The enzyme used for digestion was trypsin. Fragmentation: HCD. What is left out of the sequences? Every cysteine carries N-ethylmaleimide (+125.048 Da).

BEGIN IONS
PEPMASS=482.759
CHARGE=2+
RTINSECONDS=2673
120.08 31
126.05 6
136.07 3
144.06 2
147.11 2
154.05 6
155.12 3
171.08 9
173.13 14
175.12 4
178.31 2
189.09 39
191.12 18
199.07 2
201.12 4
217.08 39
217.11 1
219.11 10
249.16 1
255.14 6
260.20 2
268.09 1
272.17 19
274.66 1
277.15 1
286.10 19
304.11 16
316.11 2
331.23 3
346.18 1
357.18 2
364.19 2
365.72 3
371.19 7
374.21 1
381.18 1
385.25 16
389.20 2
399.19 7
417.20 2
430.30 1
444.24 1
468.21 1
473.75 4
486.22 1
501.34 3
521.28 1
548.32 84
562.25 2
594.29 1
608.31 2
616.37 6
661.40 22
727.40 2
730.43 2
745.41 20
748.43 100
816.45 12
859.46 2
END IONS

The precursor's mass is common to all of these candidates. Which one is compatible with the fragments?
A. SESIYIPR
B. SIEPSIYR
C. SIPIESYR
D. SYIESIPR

Final answer: A, SESIYIPR.

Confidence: 99%
Annotation: {"imm. Y": 136.07, "internal SI-CO": 173.13, "y1": 175.12, "a2": 189.09, "b2-H2O": 199.07, "internal SI": 201.12, "b2": 217.08, "internal IY-CO": 249.16, "y2-NH3": 255.14, "y2": 272.17, "y4++": 274.66, "internal IY": 277.15, "b3-H2O": 286.10, "b3": 304.11, "internal SIY-H2O": 346.18, "internal SIY": 364.19, "y6-H2O++": 365.72, "y3": 385.25, "a4": 389.20, "b4-H2O": 399.19, "b4": 417.20, "precursor-H2O++": 473.75, "y4": 548.32, "b5-H2O": 562.25, "y5": 661.40, "y6-H2O": 730.43, "y6": 748.43, "y7-H2O": 859.46}